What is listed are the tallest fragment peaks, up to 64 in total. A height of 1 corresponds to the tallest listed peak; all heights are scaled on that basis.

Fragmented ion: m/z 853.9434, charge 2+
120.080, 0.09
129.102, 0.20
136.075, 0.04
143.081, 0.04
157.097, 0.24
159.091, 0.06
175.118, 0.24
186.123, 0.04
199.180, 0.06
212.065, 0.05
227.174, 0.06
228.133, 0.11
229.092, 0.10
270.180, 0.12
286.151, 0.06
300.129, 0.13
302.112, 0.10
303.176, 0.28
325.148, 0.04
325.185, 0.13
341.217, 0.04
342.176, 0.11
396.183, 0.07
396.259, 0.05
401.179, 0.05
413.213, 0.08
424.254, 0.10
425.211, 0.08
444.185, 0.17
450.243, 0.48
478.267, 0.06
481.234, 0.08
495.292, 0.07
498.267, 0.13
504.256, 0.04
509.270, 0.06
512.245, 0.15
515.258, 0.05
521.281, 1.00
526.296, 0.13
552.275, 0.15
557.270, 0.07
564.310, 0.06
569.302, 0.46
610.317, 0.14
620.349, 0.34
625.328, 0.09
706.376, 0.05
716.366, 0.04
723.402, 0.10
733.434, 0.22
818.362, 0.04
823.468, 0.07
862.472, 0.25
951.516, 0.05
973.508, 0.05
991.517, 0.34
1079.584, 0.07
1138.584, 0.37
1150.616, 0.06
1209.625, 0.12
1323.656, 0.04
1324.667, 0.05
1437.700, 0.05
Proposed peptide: [+43.0058]-LLNNAFEELVAFQR
Certainty: confident, 99%
Bonds covered: 13 of 13
Observed mass: 1705.872 Da
Residues whose order the peaks leave open: none
Ion assignments:
120.080, 0.09 [F immonium]
129.102, 0.20 [a1]
136.075, 0.04 [?]
143.081, 0.04 [?]
157.097, 0.24 [b1]
159.091, 0.06 [?]
175.118, 0.24 [y1]
186.123, 0.04 [?]
199.180, 0.06 [?]
212.065, 0.05 [?]
227.174, 0.06 [?]
228.133, 0.11 [LN internal]
229.092, 0.10 [NN internal]
270.180, 0.12 [b2]
286.151, 0.06 [y2-NH3]
300.129, 0.13 [NNA internal]
302.112, 0.10 [?]
303.176, 0.28 [y2]
325.148, 0.04 [?]
325.185, 0.13 [?]
341.217, 0.04 [?]
342.176, 0.11 [LNN internal]
396.183, 0.07 [?]
396.259, 0.05 [?]
401.179, 0.05 [?]
413.213, 0.08 [LNNA internal]
424.254, 0.10 [?]
425.211, 0.08 [?]
444.185, 0.17 [?]
450.243, 0.48 [y3]
478.267, 0.06 [?]
481.234, 0.08 [b4-NH3]
495.292, 0.07 [?]
498.267, 0.13 [b4]
504.256, 0.04 [y4-NH3]
509.270, 0.06 [?]
512.245, 0.15 [?]
515.258, 0.05 [?]
521.281, 1.00 [y4]
526.296, 0.13 [?]
552.275, 0.15 [b5-NH3]
557.270, 0.07 [?]
564.310, 0.06 [?]
569.302, 0.46 [b5]
610.317, 0.14 [?]
620.349, 0.34 [y5]
625.328, 0.09 [?]
706.376, 0.05 [?]
716.366, 0.04 [b6]
723.402, 0.10 [?]
733.434, 0.22 [y6]
818.362, 0.04 [?]
823.468, 0.07 [?]
862.472, 0.25 [y7]
951.516, 0.05 [?]
973.508, 0.05 [y8-H2O]
991.517, 0.34 [y8]
1079.584, 0.07 [?]
1138.584, 0.37 [y9]
1150.616, 0.06 [?]
1209.625, 0.12 [y10]
1323.656, 0.04 [y11]
1324.667, 0.05 [y11 isotope]
1437.700, 0.05 [y12]

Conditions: Source species: Homo sapiens. Experimental condition: material: glioblastoma cell line cells. Acquired with HCD fragmentation.